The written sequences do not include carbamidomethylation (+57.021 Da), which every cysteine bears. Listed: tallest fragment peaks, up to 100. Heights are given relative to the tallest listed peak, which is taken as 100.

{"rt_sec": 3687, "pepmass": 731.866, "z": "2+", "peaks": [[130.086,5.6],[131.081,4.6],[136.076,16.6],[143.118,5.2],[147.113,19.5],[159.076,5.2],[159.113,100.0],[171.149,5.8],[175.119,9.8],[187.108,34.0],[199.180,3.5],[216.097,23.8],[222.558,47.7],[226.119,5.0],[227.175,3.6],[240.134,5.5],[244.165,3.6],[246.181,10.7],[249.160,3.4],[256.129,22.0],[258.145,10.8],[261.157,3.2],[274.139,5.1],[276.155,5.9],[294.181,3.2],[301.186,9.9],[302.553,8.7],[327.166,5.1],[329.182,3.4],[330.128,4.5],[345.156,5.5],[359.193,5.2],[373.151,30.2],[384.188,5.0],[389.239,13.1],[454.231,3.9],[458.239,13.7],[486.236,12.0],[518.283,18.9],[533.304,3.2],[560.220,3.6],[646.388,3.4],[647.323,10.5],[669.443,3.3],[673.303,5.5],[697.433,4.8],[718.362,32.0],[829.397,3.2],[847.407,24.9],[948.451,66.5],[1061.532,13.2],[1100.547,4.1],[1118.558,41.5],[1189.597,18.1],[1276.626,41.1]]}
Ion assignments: 147.113 y1, 276.155 y2, 389.239 y3, 518.283 y4, 647.323 y5, 718.362 y6, 847.407 y7, 948.451 y8, 1061.532 y9, 1118.558 y10, 1189.597 y11, 1276.626 y12, 187.108 b2, 274.139 b3, 130.086 y1-NH3, 258.145 y2-H2O, 829.397 y7-H2O, 1100.547 y10-H2O, 256.129 b3-H2O, 327.166 b4-H2O, 384.188 b5-H2O, 159.113 a2, 131.081 SA-CO internal, 159.076 SA internal, 216.097 SAG internal, 329.182 SAGL internal, 330.128 EAE internal
Sequence: SVSAGLTEAEELEK - 99%
Mods: none
Backbone bonds with an ion: 12 of 13
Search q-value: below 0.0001
From protein: Pre-mRNA-processing factor 39 (KK1_016946, A0A151T5W3)
Protein positions: 411-424
Species: Cajanus cajan
Order not shown by the fragments: S1-V2

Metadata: The specimen is from Cajanus cajan. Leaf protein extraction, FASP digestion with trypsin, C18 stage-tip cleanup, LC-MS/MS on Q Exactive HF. Conditions of this sample: material: leaf. Protease used: trypsin. Acquisition instrument: Q Exactive HF.